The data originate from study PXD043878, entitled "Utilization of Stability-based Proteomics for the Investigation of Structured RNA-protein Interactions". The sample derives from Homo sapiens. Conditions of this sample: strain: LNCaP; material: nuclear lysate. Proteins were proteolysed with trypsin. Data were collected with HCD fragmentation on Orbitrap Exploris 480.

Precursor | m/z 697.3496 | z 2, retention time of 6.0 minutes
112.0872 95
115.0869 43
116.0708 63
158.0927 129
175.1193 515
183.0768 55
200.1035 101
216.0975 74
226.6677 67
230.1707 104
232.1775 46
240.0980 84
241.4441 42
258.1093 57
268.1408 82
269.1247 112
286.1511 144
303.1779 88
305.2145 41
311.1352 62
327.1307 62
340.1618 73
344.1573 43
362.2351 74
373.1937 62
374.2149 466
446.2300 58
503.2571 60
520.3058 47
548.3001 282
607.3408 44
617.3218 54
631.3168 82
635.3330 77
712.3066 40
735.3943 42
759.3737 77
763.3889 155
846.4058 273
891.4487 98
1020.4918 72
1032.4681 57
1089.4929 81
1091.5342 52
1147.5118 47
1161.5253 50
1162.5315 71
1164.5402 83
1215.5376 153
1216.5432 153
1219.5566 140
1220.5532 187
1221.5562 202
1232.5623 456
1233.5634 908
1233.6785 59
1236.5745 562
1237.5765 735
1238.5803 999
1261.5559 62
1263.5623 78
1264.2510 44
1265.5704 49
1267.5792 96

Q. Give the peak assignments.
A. 175.1193 [y1], 303.1779 [y2], 374.2149 [y3], 503.2571 [y4], 631.3168 [y5], 759.3737 [y6], 846.4058 [y7], 1032.4681 [y9], 362.2351 [b1], 548.3001 [b3], 635.3330 [b4], 763.3889 [b5], 891.4487 [b6], 1020.4918 [b7], 1091.5342 [b8], 158.0927 [y1-17], 286.1511 [y2-17], 617.3218 [b4-18], 520.3058 [a3], 607.3408 [a4], 735.3943 [a5], 344.1573 [internal SQQ], 112.0872 [Imm-R-17], 305.2145 [cleaved tag]

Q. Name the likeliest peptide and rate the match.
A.
1. [TMTpro]-GGESQQEAQR 99%